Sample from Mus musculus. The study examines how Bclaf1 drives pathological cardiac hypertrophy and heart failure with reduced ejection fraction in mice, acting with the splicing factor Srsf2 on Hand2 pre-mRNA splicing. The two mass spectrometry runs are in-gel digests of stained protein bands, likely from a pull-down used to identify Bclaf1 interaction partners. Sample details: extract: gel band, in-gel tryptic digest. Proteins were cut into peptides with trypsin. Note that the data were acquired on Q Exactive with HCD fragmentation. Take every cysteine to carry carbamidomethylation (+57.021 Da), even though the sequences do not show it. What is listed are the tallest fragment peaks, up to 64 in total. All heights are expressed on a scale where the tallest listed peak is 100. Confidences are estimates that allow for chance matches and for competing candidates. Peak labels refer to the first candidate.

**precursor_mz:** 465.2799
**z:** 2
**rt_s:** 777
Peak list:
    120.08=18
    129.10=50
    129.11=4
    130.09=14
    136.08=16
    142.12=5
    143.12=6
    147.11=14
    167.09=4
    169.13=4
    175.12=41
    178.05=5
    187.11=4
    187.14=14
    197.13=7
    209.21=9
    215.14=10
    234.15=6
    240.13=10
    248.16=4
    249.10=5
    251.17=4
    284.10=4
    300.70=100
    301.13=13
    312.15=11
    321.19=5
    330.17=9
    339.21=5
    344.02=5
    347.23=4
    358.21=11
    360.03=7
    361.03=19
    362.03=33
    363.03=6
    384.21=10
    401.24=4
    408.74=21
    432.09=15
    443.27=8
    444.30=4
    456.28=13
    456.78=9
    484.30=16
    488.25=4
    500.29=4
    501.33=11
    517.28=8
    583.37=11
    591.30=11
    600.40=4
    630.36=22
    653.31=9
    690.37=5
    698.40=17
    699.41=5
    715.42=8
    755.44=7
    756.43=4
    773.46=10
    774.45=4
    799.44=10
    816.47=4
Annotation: 175.12 is y1, 501.33 is y4, 251.17 is y4²⁺, 600.40 is y5, 300.70 is y5²⁺, 715.42 is y6, 358.21 is y6²⁺, 816.47 is y7, 408.74 is y7²⁺, 215.14 is b2, 330.17 is b3, 755.44 is b7, 484.30 is y4-NH3, 583.37 is y5-NH3, 698.40 is y6-NH3, 799.44 is y7-NH3, 197.13 is b2-H2O, 312.15 is b3-H2O, 187.14 is a2, 456.28 is prec-H2O²⁺, 129.11 is imm(R)
Proposed peptides:
1. LTDVGIRR, confident, 99%
Elemental formula: C39H72N14O12 | Calculated mass: 928.5454 Da | Error: -0.2 ppm | Backbone bonds with an ion: 5 of 7 | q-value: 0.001 | Organism: Mus musculus